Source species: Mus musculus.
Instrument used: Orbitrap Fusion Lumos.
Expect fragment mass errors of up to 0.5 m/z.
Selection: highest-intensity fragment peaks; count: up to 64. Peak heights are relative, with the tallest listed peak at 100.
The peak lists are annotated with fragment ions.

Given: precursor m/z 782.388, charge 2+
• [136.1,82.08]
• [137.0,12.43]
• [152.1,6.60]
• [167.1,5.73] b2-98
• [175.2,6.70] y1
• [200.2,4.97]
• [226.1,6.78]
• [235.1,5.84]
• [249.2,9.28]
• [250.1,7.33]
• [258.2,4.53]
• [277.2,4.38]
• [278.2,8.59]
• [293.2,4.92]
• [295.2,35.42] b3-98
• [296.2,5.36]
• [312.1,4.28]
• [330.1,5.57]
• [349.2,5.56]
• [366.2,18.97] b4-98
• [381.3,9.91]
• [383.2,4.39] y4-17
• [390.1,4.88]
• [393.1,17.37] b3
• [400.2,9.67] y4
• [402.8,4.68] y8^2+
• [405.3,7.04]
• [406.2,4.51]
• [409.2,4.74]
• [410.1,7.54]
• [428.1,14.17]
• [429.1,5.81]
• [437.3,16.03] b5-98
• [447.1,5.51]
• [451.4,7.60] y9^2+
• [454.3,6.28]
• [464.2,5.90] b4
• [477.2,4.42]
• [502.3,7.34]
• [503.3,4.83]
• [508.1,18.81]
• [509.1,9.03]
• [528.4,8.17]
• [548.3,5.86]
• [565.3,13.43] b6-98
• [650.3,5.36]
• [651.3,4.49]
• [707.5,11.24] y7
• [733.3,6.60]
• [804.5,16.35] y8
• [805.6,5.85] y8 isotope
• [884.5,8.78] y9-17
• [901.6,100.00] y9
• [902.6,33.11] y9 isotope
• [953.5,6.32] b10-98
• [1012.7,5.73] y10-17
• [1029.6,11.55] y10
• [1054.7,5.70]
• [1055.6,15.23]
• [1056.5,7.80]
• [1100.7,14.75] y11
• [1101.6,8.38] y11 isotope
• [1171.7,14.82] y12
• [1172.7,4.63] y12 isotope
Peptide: S[+79.9663]PQAAQPPPPLPGAR (confidence 99%)
Modifications: phosphorylation on S1; Formula: C66H107N20O22P; Monoisotopic mass: 1562.7606 Da; Bond coverage: 8 of 14; Protein match: Potassium/sodium hyperpolarization-activated cyclic nucleotide-gated channel 4 (Hcn4, O70507); Location: 936-950; Observed mass: 1562.761 Da; Order not fixed by the main ion series: S1-Q3, P9-L11, P12-A14